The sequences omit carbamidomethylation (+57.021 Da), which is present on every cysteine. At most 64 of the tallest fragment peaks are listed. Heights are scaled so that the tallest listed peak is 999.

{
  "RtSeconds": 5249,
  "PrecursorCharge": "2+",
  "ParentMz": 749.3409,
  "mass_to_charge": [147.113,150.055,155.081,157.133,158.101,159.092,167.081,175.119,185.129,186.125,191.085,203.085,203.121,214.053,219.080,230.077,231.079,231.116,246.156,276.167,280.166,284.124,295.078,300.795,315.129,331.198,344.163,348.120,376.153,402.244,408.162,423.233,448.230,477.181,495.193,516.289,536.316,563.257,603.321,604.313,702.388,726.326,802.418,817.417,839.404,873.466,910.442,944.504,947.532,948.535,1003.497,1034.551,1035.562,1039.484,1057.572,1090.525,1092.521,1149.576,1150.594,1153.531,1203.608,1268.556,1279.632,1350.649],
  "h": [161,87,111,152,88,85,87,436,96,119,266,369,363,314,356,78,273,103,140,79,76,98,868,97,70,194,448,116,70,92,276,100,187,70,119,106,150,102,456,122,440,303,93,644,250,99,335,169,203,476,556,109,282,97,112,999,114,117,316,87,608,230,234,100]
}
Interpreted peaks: 175.119 (y1); 246.156 (y2); 402.244 (y4); 516.289 (y5); 603.321 (y6); 702.388 (y7); 817.417 (y8); 1003.497 (y9); 1090.525 (y10); 1203.608 (y11); 1350.649 (y12); 295.078 (b2); 408.162 (b3); 495.193 (b4); 231.079 (b2-64); 344.163 (b3-64); 477.181 (b4-18); 159.092 (imm. W)
Candidate peptides: {"M(ox)M(ox)LSWDVSNGVAR": "probable"}
Modified residues: oxidation on M1 and oxidation on M2; Calculated mass: 1496.6752 Da; Precursor error: -5.3 ppm; Intensity explained: 46%; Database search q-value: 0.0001; Source protein: Urocanate hydratase (Uroc1, D3ZIC2); Residues: 621-633; Organism: Rattus norvegicus
Likely interfering peptide: M(ox)AEDSPNTVLTFR, charge 2, m/z 748.86; its peaks: 219.080 (b2); 348.120 (b3); 423.233 (y3); 536.316 (y4); 947.532 (y8)

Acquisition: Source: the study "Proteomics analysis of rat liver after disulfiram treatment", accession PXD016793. This sample is of Rattus norvegicus origin. Recorded for this sample: strain: Sprague-Dawley; material: liver; treatment: disulfiram; dose: 100 mg/kg body weight; medium: standard diet; time: 12 weeks. The enzyme used for digestion was trypsin. MS2 spectra: HCD, acquired on Q Exactive.